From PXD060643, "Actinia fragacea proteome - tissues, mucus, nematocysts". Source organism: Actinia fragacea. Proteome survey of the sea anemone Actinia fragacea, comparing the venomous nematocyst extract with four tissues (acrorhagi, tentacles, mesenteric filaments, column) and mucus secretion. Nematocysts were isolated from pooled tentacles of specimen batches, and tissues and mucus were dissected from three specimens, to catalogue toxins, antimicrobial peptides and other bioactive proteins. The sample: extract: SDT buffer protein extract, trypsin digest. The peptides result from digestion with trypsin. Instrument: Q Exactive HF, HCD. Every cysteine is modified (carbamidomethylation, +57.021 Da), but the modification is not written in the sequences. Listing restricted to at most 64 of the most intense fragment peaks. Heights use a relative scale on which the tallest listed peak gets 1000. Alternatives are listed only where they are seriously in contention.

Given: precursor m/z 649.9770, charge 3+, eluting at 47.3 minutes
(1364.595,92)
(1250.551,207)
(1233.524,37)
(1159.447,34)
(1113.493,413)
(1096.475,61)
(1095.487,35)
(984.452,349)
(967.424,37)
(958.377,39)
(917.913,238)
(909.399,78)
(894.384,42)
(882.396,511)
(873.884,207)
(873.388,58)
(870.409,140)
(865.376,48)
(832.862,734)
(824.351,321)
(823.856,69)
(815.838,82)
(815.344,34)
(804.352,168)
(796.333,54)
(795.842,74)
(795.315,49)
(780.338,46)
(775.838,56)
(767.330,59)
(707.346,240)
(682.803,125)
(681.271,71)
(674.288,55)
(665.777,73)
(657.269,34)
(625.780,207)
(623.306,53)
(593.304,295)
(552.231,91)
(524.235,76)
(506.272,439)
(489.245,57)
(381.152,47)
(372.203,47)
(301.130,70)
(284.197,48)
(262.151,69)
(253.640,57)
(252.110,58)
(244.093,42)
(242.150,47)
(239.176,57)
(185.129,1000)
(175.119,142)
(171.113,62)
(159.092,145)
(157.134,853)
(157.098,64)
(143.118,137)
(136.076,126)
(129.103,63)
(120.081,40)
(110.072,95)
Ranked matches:
#1 LAVGGWNHENYNSPFSR (very strong)
Molecular formula: C87H122N26O26
Theoretical neutral mass: 1946.9024 Da
Precursor mass error: +3.5 ppm
Matched intensity: 90%
Bond coverage: 15 of 16
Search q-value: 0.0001
Precursor neutral mass: 1946.909 Da
Peptide ends: one end was not made by the enzyme
Residues the ladder does not order: P14-F15
Fragment assignments: 110.072 is H immonium; 120.081 is F immonium; 129.103 is VG-CO internal; 136.076 is Y immonium; 143.118 is AV-CO internal; 157.098 is VG internal; 157.134 is a2; 159.092 is W immonium; 171.113 is AV internal; 175.119 is y1; 185.129 is b2; 244.093 is EN internal; 252.110 is NH internal; 253.640 is y4²⁺; 262.151 is y2; 284.197 is b3; 301.130 is WN internal; 381.152 is NHE internal; 489.245 is y4-NH3; 506.272 is y4; 593.304 is y5; 625.780 is y10²⁺; 674.288 is y11-NH3²⁺; 682.803 is y11²⁺; 707.346 is y6; 767.330 is y12-NH3²⁺; 775.838 is y12²⁺; 795.842 is y13-NH3²⁺; 804.352 is y13²⁺; 823.856 is y14-H2O²⁺; 824.351 is y14-NH3²⁺; 832.862 is y14²⁺; 870.409 is y7; 873.388 is y15-H2O²⁺; 873.884 is y15-NH3²⁺; 882.396 is y15²⁺; 909.399 is y16-NH3²⁺; 917.913 is y16²⁺; 967.424 is y8-NH3; 984.452 is y8; 1095.487 is y9-H2O; 1096.475 is y9-NH3; 1113.493 is y9; 1233.524 is y10-NH3; 1250.551 is y10; 1364.595 is y11